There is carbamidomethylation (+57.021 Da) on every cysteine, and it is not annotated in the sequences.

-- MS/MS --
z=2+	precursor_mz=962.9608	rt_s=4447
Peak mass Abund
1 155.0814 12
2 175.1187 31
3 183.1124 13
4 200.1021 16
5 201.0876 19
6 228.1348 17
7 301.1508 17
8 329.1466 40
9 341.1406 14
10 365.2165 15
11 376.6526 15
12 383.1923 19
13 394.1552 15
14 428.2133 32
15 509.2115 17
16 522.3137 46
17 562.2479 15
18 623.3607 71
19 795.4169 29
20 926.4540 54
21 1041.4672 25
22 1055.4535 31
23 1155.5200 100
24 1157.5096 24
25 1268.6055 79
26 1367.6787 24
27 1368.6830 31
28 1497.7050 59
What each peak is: 623.3607 is y5, 1497.7050 is y13, 522.3137 is y4, 329.1466 is b4, 428.2133 is b5, 175.1187 is y1, 795.4169 is y7, 301.1508 is a4, 200.1021 is b3
Best hit: AGAEVNVLNDM(+15.99)GDTPLHR, 0.90
Chemical formula: C79H129N25O29S
Calculated monoisotopic mass: 1923.9109 Da
Mass error: -2.0 ppm
Intensity explained: 39%
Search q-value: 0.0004
Source protein: Oxysterol-binding protein-related protein 1 (OSBPL1A, Q9BXW6)
Residues: 70-87
Taxon: Homo sapiens
Order not fixed by the main ion series: A1-A3, N6-M11, G12-D13, P15-H17

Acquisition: Species sampled: Homo sapiens. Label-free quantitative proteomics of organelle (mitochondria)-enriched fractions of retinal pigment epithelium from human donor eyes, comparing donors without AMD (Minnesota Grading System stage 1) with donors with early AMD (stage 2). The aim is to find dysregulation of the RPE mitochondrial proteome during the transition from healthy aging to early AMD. Sample details: material: retinal pigment epithelium, organelle-enriched fraction; clinical group: early AMD (Minnesota Grading System stage 2). Proteins were cut into peptides with trypsin. The mass spectrometer was Orbitrap Fusion Lumos.